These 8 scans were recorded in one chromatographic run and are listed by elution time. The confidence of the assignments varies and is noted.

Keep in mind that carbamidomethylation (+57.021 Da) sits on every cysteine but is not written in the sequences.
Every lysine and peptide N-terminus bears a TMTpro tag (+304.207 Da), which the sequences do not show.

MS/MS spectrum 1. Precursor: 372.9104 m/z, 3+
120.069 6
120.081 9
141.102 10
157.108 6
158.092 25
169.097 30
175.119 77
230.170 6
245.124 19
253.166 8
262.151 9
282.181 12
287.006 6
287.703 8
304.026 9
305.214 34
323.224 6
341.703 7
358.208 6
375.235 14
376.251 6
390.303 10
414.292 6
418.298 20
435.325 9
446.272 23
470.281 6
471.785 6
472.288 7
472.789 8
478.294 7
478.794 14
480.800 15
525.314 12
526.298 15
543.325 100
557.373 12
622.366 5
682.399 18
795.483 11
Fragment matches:
  175.119 y1 +R
  375.235 y3 +SL
  446.272 y4 +A
  543.325 y5 +P
  418.298 b1 +L
  287.703 b2²⁺ +R
  157.108 y1-H2O
  158.092 y1-NH3
  358.208 y3-NH3
  525.314 y5-H2O
  526.298 y5-NH3
  682.399 y6-NH3
  341.703 y6-NH3²⁺
  557.373 b2-NH3
  390.303 a1
  141.102 int. PA-CO
  169.097 int. PA
  305.214 tag ion
ID: LRPASLR
Match probability: 0.45
Also possible: LRPASIR, 0.45
Leucine and isoleucine cannot be told apart here.

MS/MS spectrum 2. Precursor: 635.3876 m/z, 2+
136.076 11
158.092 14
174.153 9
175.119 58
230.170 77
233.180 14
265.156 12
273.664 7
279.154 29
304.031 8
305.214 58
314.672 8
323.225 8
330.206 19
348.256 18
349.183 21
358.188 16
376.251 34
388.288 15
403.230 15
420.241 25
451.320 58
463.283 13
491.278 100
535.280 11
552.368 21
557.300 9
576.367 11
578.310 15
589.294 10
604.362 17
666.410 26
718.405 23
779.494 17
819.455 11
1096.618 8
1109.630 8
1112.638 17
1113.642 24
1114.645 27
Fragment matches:
  451.320 y1 +K
  666.410 y4 +SAG
  779.494 y5 +I
  420.241 b1 +D
  491.278 b2 +A
  604.362 b3 +I
  819.455 b6 +SAG
  463.283 a2
  576.367 a3
  305.214 tag ion
ID: DAISAGK
Match probability: 0.50
Also possible: other, 0.50

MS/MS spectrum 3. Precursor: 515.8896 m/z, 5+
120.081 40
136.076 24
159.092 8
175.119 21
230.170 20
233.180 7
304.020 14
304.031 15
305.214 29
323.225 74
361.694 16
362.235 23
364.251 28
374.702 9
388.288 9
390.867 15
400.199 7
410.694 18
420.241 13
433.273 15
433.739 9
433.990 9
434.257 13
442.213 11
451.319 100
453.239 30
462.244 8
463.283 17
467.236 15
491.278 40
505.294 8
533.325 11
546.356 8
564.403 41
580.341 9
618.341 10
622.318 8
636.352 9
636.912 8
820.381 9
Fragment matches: no assignments
ID: not identified

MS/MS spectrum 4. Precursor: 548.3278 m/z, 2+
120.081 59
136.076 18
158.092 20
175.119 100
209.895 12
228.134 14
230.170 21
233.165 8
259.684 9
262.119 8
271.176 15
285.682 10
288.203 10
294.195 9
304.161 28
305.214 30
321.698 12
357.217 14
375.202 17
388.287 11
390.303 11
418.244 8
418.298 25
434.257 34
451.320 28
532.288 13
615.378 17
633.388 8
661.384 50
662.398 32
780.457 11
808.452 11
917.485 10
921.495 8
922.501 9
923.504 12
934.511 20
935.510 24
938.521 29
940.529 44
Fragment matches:
  175.119 y1 +R
  288.203 y2 +L
  661.384 b4
  808.452 b5 +F
  158.092 y1-NH3
  271.176 y2-NH3
  418.244 y3-NH3
  532.288 y4-H2O
  633.388 a4
  780.457 a5
  120.081 immonium F
  305.214 tag ion
ID: AVADFLR
Match probability: 0.35
Also possible: other, 0.65

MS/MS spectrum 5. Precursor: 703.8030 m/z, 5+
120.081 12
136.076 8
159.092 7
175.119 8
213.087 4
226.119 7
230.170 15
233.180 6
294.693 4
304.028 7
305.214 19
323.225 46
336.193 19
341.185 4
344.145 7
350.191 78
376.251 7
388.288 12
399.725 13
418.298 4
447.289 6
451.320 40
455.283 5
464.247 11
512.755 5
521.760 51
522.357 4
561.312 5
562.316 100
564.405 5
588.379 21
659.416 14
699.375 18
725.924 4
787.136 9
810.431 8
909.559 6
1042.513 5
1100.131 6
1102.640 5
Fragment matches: no assignments
ID: unassigned

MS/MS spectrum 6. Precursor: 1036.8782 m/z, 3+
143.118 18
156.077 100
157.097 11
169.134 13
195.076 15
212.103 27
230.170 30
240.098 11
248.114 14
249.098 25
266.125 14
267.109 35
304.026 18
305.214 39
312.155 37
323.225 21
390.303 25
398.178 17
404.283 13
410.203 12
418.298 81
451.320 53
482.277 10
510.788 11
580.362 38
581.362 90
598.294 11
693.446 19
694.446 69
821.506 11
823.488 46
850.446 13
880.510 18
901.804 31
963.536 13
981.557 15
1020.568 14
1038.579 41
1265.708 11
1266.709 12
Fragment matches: no assignments
ID: unassigned

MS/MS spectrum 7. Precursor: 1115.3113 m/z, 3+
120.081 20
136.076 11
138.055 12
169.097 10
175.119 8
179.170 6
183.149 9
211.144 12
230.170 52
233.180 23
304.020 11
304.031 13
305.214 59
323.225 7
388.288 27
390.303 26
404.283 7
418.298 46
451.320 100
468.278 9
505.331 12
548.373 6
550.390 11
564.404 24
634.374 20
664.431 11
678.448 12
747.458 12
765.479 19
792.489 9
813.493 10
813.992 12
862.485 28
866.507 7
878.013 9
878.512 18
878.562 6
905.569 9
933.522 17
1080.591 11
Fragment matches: no assignments
ID: no reliable match

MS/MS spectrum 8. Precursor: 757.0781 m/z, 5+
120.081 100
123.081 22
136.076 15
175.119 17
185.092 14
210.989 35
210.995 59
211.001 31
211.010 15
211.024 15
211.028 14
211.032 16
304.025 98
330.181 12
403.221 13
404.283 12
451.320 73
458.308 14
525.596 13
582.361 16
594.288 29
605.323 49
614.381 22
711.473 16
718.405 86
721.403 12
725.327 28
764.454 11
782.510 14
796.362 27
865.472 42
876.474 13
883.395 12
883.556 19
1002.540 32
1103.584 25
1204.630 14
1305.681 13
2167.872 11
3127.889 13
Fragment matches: no assignments
ID: no peptide assigned

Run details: Sample from Rattus norvegicus. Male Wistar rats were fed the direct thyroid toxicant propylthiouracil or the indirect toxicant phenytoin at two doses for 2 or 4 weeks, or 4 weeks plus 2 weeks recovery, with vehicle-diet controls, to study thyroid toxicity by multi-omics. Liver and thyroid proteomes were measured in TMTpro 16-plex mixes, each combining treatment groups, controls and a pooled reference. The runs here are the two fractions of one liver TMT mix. Experimental condition: strain: Wistar (RjHan:WI), male; material: liver; fraction: 2. Digest: trypsin. The spectra come from Q Exactive HF, and fragmentation was by HCD.